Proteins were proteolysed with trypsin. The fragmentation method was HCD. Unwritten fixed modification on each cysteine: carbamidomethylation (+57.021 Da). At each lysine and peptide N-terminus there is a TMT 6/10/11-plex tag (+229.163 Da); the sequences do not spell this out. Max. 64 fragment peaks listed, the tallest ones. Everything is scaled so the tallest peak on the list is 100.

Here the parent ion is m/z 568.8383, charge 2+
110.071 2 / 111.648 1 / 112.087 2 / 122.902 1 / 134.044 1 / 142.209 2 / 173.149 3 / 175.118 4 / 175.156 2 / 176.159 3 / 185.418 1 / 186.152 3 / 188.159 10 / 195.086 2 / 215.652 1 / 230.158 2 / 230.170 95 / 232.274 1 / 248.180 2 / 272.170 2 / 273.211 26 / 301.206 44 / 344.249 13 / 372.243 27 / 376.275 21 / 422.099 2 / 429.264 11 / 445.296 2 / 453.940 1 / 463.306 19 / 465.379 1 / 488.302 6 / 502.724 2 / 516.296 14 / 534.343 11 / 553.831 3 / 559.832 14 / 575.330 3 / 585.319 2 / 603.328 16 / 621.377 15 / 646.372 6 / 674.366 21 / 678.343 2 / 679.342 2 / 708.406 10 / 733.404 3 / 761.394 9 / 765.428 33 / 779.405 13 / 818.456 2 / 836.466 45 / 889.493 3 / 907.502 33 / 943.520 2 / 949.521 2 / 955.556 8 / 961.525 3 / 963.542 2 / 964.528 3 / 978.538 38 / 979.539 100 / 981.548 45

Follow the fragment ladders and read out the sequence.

The precursor appears at m/z 568.8383 with charge 2+; its neutral mass is 1135.662 Da.

For the y series, read from the C-terminus and start from water plus a proton (19.018):
y1 376.275: +357.257 = K(+229.16)
y2 463.306: +87.031 = S
y3 534.343: +71.037 = A
y4 621.377: +87.034 = S
y5 708.406: +87.029 = S
y6 765.428: +57.022 = G
y7 836.466: +71.038 = A
Remainder from the last y ion to MH+: 300.20 = A with the terminal +229.16

The b series is read from the N-terminus and starts from a proton (1.007):
b1 301.206: +300.199 = A with the terminal +229.16
b2 372.243: +71.037 = A
b3 429.264: +57.021 = G
b4 516.296: +87.032 = S
b5 603.328: +87.032 = S
b6 674.366: +71.038 = A
b7 761.394: +87.028 = S
Delta (MH+ - H2O - last b): 357.26 = K(+229.16)

Record: peptide AAGSSASK, matched; mass 1135.660 Da, calculated.

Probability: 99%
Peak labels: y1 +K = 376.275, y2 +S = 463.306, y3 +A = 534.343, y4 +S = 621.377, y5 +S = 708.406, y6 +G = 765.428, y7 +A = 836.466, b1 +A = 301.206, b2 +A = 372.243, b3 +G = 429.264, b4 +S = 516.296, b5 +S = 603.328, b6 +A = 674.366, b7 +S = 761.394, y2-18 = 445.296, y7-18 = 818.456, b5-18 = 585.319, a1 = 273.211, a2 = 344.249, a4 = 488.302, a5 = 575.330, a6 = 646.372, a7 = 733.404, p-18(2+) = 559.832, cleaved tag = 230.170